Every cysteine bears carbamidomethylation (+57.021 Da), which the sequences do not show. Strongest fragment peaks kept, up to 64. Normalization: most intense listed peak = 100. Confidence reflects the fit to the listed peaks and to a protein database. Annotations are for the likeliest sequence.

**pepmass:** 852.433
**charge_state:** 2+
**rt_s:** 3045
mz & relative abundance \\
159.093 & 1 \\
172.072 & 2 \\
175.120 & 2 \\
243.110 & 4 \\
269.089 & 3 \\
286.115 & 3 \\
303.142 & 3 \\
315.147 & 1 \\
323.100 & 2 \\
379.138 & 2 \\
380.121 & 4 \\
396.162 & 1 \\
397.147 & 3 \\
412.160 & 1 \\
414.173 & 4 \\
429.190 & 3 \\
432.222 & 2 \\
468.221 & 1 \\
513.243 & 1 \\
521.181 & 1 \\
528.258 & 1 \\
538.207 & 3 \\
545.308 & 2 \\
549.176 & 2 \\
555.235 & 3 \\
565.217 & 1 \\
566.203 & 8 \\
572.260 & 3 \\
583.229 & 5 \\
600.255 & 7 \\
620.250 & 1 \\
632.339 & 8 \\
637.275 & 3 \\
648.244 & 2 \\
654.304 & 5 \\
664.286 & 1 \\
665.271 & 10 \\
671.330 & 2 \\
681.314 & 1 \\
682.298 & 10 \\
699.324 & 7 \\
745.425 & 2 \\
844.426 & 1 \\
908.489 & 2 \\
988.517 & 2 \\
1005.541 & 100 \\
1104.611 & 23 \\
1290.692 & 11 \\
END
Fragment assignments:
175.120	y1 +R
432.222	y3 +QE
545.308	y4 +L
632.339	y5 +S
745.425	y6 +I
908.489	y7 +Y
1005.541	y8 +P
1104.611	y9 +V
1290.692	y10 +W
172.072	b2 +GN
286.115	b3 +N
414.173	b4 +Q
600.255	b5 +W
699.324	b6 +V
988.517	y8-NH3
269.089	b3-NH3
396.162	b4-H2O
397.147	b4-NH3
583.229	b5-NH3
681.314	b6-H2O
682.298	b6-NH3
572.260	a5
671.330	a6
243.110	int. NQ
315.147	int. QW
429.190	int. NQW
528.258	int. NQWV
159.093	imm(W)
ID: GNNQWVPYISLQER (prob. 0.99)
Molecular formula: C76H114N22O23
Theoretical neutral mass: 1702.8427 Da
Intensity explained: 79%
Protein match: Growth arrest and DNA damage-inducible protein GADD45 beta (GADD45B, O75293)
Location: 147-160
Species: Homo sapiens

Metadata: This sample is of Homo sapiens origin. The proteins were cleaved with trypsin. Fragmentation | HCD.